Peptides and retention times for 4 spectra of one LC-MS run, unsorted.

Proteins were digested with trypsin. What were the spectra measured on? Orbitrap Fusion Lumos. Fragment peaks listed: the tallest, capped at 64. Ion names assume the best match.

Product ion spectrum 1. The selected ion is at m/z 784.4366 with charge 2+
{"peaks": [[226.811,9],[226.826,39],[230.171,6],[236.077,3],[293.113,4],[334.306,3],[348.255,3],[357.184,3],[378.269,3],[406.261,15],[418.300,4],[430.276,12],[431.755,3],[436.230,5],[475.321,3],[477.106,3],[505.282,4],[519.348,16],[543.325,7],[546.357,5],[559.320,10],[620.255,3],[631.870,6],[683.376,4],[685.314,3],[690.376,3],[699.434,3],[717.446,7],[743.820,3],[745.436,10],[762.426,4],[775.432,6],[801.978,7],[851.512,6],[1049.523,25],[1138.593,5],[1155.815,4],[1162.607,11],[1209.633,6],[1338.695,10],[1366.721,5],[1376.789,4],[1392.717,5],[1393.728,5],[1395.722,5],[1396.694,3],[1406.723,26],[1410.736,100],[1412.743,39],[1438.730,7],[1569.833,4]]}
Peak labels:
430.276	y4
559.320	y5 +E
1049.523	y9
1162.607	y10 +L
406.261	b1 +(tmtpro)-T
519.348	b2 +L
717.446	b4 +PT
1138.593	b7 +YEE
1209.633	b8 +A
699.434	b4-H2O
378.269	a1
775.432	prec-H2O^2
620.255	int(PTYEE)
Potential peptides:
* (tmtpro)-TLPTYEEAIAR - very strong, 99%
RT: 62.9 min

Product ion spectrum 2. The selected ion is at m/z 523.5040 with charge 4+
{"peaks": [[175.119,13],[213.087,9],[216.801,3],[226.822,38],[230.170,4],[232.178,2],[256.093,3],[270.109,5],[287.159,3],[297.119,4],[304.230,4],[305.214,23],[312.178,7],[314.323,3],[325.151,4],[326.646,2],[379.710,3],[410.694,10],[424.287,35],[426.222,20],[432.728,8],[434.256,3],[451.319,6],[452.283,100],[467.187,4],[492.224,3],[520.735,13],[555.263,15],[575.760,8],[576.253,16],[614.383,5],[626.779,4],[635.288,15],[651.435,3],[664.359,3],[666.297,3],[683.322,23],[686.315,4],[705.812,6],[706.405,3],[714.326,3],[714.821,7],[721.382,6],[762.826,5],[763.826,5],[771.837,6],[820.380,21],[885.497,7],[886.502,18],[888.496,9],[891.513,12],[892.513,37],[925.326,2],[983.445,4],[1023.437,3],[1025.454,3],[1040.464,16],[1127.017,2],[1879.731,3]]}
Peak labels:
175.119	y1 +R
312.178	y2 +H
426.222	y3 +N
555.263	y4 +E
683.322	y5 +Q
820.380	y6 +H
410.694	y6^2
983.445	y7 +Y
492.224	y7^2
1040.464	y8 +G
520.735	y8^2
635.288	y10^2 +TQ
714.326	y12^2 +GT
771.837	y13^2 +N(deam)
452.283	b1 +(tmtpro)-F
664.359	b3 +PN(deam)
721.382	b4 +G
666.297	y5-NH3
1023.437	y8-NH3
575.760	y9-H2O^2
576.253	y9-NH3^2
626.779	y10-NH3^2
705.812	y12-NH3^2
762.826	y13-H2O^2
424.287	a1
213.087	int(PN(deam))
270.109	int(PN(deam)G)
305.214	intact tag
Potential peptides:
* (tmtpro)-FPN(deam)GTTQGYHQENHR - very strong, 98%
RT: 39.3 min

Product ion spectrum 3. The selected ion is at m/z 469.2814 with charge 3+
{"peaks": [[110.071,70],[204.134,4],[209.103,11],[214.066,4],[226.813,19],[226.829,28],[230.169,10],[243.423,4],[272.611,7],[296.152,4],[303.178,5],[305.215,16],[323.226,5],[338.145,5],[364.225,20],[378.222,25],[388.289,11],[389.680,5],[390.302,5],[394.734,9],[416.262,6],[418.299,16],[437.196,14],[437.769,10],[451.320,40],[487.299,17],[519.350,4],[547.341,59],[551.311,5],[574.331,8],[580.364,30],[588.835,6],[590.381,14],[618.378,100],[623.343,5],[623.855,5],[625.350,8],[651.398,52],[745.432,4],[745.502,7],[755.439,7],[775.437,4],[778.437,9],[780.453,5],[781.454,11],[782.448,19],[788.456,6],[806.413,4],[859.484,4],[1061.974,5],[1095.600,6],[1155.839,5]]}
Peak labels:
451.320	y1 +K(tmtpro)
580.364	y2 +E
651.398	y3 +A
788.456	y4 +H
394.734	y4^2
859.484	y5 +A
418.299	b1 +(tmtpro)-L
547.341	b2 +Q(deam)
618.378	b3 +A
755.439	b4 +H
378.222	b4^2
390.302	a1
519.350	a2
590.381	a3
209.103	int(AH)
338.145	int(Q(deam)AH)
110.071	Imm-H
305.215	intact tag
Potential peptides:
* (tmtpro)-LQ(deam)AHAEK(tmtpro) - very strong, 99%
RT: 40.3 min

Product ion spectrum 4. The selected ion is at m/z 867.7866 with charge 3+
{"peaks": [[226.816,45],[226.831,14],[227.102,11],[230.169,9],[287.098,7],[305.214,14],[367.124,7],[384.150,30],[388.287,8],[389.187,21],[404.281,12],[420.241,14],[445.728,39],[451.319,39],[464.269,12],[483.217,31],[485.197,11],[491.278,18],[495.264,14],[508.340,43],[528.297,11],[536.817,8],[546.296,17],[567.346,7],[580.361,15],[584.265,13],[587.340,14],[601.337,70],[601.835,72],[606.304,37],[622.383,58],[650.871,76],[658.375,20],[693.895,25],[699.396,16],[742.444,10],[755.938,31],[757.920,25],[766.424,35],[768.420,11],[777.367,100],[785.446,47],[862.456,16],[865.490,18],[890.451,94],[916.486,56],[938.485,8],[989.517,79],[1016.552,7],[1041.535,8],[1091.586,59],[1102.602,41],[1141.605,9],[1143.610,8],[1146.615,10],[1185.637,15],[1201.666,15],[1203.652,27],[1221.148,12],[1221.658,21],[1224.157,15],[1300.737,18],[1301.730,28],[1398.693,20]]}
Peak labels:
451.319	y1 +K(tmtpro)
508.340	y2 +G
622.383	y3 +N
785.446	y4 +Y
916.486	y5 +M
1398.693	y10
491.278	b2 +(tmtpro)-GE
606.304	b3 +N(deam)
777.367	b5 +GN
890.451	b6 +L
989.517	b7 +V
1102.602	b8 +I
1203.652	b9 +T
768.420	y4-NH3
1185.637	b9-H2O
862.456	a6
287.098	int(N(deam)GN)
384.150	int(PDGN)
483.217	int(PDGNV)
305.214	intact tag
Potential peptides:
* (tmtpro)-GEN(deam)GNLVITPDGNVMYNGK(tmtpro) - very strong, 99%
RT: 70.4 min